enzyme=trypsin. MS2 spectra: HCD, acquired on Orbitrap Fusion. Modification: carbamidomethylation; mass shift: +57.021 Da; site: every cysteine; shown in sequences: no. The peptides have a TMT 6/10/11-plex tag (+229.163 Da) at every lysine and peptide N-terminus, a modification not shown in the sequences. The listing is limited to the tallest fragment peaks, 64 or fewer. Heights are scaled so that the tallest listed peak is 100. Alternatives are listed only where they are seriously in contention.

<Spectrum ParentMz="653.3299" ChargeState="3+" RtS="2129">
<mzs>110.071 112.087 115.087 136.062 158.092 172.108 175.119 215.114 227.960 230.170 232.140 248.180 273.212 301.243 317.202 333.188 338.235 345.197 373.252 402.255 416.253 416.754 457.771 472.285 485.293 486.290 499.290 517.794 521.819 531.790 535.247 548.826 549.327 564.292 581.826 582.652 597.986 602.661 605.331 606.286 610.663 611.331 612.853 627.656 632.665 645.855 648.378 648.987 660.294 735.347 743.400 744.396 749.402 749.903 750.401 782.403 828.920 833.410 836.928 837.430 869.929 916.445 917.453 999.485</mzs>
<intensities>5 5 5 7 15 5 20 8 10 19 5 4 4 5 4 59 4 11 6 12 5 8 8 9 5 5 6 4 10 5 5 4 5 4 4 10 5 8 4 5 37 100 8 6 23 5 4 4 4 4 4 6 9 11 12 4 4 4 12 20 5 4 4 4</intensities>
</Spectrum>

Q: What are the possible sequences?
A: DKEM(ox)M(ox)VQASDTGR, probability 99%

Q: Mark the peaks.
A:
ion	m/z
y1	175.119
y2	232.140
y3	333.188
y5	535.247
y6	606.286
y8	833.410
b1	345.197
b3++	416.253
y1-NH3	158.092
y2-NH3	215.114
y9-CH4SO	916.445
a1	317.202
imm. R-NH3	112.087
whole tag	230.170
y9-CH4SO M+1	917.453

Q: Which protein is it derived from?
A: Karst, isoform E (kst, A8JNJ6), residues 2421 to 2433.